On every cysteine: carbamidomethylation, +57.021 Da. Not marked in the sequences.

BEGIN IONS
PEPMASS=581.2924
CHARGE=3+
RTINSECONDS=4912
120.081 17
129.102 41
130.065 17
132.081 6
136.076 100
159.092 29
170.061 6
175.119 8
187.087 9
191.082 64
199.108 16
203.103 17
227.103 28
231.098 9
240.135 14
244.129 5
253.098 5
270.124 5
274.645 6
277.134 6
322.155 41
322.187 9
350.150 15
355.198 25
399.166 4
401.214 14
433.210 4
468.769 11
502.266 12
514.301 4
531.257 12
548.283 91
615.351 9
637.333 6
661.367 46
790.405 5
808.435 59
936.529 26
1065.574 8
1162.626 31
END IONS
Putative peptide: YWTEPEKFLPERF
Conf.: 99%
PTMs: none
Bond coverage: 8 of 12
Order taken from the database: Y1-W2, T3-E4, P10-E11, R12-F13
Identified fragments: [(120.081, "immonium F"), (136.076, "immonium Y"), (159.092, "immonium W"), (199.108, "int EP-28"), (203.103, "int TE-28"), (227.103, "int EP"), (231.098, "int TE"), (274.645, "y4^2"), (322.155, "a2"), (322.187, "y2"), (350.150, "b2"), (355.198, "int PEK"), (468.769, "y7^2"), (502.266, "int PEKF"), (531.257, "y4-17"), (548.283, "y4"), (615.351, "int PEKFL"), (637.333, "y10-18^2"), (661.367, "y5"), (808.435, "y6"), (936.529, "y7"), (1065.574, "y8"), (1162.626, "y9")]

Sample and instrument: Taxonomy: Homo sapiens. Conditions of this sample: clinical group: histologically normal; time: fetal; material: liver; extract: basic reversed-phase peptide fractionation; method: basic reversed-phase fractionation, LTQ Orbitrap Elite; fraction: 18. The data were collected using HCD fragmentation.